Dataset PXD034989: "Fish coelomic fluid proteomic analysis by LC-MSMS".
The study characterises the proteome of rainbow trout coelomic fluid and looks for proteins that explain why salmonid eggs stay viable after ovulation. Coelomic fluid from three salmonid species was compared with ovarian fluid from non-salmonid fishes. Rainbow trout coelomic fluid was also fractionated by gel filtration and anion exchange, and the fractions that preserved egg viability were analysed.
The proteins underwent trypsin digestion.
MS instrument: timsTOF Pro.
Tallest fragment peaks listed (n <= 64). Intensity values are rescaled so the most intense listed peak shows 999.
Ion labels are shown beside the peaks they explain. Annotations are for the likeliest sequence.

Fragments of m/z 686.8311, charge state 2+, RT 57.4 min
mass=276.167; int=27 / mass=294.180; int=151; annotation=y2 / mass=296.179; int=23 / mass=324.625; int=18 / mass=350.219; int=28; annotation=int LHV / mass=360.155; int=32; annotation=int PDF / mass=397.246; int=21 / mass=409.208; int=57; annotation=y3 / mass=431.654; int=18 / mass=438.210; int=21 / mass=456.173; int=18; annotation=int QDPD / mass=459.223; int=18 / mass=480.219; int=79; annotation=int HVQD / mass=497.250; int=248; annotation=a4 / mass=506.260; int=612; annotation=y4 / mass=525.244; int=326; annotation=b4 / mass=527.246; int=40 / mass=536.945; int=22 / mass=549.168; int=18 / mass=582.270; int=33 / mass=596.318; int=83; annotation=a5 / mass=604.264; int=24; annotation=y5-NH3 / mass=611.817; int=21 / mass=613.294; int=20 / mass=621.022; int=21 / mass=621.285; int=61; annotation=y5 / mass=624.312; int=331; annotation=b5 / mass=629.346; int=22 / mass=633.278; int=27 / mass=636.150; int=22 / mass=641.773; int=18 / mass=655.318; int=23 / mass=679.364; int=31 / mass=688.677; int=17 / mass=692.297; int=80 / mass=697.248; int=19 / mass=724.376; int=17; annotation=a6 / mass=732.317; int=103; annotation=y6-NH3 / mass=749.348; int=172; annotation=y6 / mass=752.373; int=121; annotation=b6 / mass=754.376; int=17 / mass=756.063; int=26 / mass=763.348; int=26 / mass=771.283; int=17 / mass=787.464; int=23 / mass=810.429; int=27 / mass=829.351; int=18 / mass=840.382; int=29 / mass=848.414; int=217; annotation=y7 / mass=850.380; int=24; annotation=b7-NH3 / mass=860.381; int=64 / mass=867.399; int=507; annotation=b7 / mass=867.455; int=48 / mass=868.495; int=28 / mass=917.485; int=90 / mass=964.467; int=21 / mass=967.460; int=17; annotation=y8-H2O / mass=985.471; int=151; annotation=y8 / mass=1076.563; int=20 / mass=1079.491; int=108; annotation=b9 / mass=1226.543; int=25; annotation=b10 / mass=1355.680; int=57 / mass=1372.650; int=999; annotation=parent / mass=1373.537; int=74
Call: (-17.03)-QYLHVQDPDFK - firm, 99%
Formula: C64H89N15O19
Calculated mass: 1371.6459 Da
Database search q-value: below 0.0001
Protein: Complement C3-like (LOC115157304, A0A673WXD8)
Measured neutral mass: 1371.648 Da
Residues whose order the peaks leave open: Q1-L3